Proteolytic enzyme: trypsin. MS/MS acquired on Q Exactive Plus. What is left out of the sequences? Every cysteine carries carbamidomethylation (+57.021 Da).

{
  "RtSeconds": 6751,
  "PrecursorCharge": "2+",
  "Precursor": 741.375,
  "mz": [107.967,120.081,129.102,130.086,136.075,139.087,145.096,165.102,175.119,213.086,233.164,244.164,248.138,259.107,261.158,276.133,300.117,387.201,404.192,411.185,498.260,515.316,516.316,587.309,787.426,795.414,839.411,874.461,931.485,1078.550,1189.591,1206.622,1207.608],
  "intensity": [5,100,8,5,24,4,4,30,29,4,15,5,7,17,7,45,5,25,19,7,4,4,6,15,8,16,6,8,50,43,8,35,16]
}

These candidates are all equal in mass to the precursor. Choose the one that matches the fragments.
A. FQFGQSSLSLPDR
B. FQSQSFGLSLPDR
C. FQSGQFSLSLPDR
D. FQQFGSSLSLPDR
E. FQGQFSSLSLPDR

D, FQQFGSSLSLPDR.

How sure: 0.99
Labelled peaks: 120.081 -> imm F; 931.485 -> y9+; 276.133 -> b2+; 1078.550 -> y10+; 1206.622 -> y11+; 175.119 -> y1+; 387.201 -> y3+; 404.192 -> b3+; 259.107 -> b2-NH3+; 587.309 -> y5+; 1189.591 -> y11-NH3+; 874.461 -> y8+; 787.426 -> y7+; 248.138 -> a2+; 213.086 -> int PD